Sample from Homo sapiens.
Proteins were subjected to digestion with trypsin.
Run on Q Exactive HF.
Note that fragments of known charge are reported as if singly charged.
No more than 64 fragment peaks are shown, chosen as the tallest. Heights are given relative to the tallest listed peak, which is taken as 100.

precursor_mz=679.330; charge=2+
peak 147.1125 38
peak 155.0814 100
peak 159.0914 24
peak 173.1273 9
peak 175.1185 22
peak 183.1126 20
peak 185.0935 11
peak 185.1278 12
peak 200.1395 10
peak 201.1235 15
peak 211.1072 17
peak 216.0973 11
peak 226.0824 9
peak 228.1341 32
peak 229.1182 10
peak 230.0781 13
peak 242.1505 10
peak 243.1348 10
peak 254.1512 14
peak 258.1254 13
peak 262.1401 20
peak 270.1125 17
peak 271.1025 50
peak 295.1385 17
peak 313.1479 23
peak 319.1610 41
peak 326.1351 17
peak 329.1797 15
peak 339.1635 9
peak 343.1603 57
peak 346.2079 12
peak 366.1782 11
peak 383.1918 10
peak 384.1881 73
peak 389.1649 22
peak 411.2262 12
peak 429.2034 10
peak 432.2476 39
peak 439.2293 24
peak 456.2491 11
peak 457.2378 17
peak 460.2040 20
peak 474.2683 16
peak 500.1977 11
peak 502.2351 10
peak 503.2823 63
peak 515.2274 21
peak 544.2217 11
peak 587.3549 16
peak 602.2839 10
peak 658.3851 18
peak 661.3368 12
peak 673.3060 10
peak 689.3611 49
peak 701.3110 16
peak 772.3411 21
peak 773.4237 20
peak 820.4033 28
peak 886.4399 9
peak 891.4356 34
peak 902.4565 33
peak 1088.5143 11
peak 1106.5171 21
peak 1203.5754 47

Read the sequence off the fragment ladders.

The 2+ precursor ion, m/z 679.330, has neutral mass 1356.645 Da.

The y series goes from the C-terminus, and its starting value is water plus a proton (19.018):
y1 147.1125: +128.0947 = K
y2 262.1401: +115.0276 = D
y3 319.1610: +57.0209 = G
y4 432.2476: +113.0866 = L/I
y5 503.2823: +71.0347 = A
y6 689.3611: +186.0788 = W
y7 820.4033: +131.0422 = M
y8 891.4356: +71.0323 = A
y10 1106.5171: +215.0815 = a gap consistent with N + T, or Q + S
y11 1203.5754: +97.0583 = P
Taking the last y ion from MH+ leaves 154.08 = a gap consistent with G + P

b series, N-terminal residue first, counted from a proton (1.007):
b2 155.0814: +154.0741 = a gap consistent with G + P
b4 339.1635: +184.0821 = a gap consistent with P + S

Between the cleavages of b 339.1635 and y 1106.5171, by the precursor mass: 87.02 = S
Between the cleavages of b 339.1635 and y 891.4356, by the precursor mass: 128.06 = Q

From these steps alone: <gap 154.0741>PSQAMWALGDK. L is written for L/I.

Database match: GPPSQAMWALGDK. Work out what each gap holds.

154.0741 Da is GP, whose residues add up to 154.074.
Total: 1356.650 Da calculated, 1356.645 Da from the precursor.

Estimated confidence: 0.99
Peak labels:
b2: 155.0814
PSQA internal: 384.1881
y5: 503.2823
y6: 689.3611
y11: 1203.5754
y3: 319.1610
y4: 432.2476
y1: 147.1125
y8: 891.4356
y7: 820.4033
immonium W: 159.0914
PSQ internal: 313.1479
AMW internal: 389.1649
y10: 1106.5171
PSQAM internal: 515.2274
AMWA internal: 460.2040
y2: 262.1401
PSQ-H2O internal: 295.1385
PSQAMW internal: 701.3110
y10-H2O: 1088.5143
ALG internal: 242.1505
b4: 339.1635